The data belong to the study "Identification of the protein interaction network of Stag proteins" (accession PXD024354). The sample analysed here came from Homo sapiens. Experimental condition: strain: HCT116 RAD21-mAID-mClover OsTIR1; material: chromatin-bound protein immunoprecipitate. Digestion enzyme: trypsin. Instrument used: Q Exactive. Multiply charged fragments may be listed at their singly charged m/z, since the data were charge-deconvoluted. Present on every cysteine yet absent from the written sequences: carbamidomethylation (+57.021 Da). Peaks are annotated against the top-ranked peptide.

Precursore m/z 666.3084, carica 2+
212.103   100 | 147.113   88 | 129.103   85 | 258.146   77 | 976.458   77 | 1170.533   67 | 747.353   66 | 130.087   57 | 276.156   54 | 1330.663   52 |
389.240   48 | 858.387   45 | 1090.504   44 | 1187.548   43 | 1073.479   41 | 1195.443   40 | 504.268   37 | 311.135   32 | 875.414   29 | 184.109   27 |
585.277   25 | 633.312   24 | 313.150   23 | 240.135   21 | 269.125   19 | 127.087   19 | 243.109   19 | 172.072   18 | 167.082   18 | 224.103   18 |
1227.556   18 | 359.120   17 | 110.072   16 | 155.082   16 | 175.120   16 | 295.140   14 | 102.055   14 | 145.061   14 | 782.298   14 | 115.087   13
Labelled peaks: 102.055 imm E; 127.087 internal GP-28; 129.103 y1-18; 130.087 y1-17; 145.061 b2; 147.113 y1; 155.082 internal GP; 184.109 internal PN-28; 212.103 internal PN; 224.103 b3-18; 243.109 internal QN; 258.146 y2-18; 269.125 internal GPN; 276.156 y2; 295.140 internal PNT-18; 313.150 internal PNT; 359.120 internal NED; 389.240 y3; 504.268 y4; 585.277 y10-18^2; 633.312 y5; 747.353 y6; 858.387 y7-17; 875.414 y7; 976.458 y8; 1073.479 y9-17; 1090.504 y9; 1170.533 y10-17; 1187.548 y10; 1227.556 y11-17
Matches:
  SGPNTQNEDIEK: almost certain
Mods: none
Chemical formula: C53H86N16O24
Calculated mass: 1330.6001 Da
Explained intensity: 84%
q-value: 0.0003
Source protein: Ribosome biogenesis protein BMS1 homolog (BMS1, Q14692)
Neutral mass: 1330.602 Da
Order taken from the database: S1-G2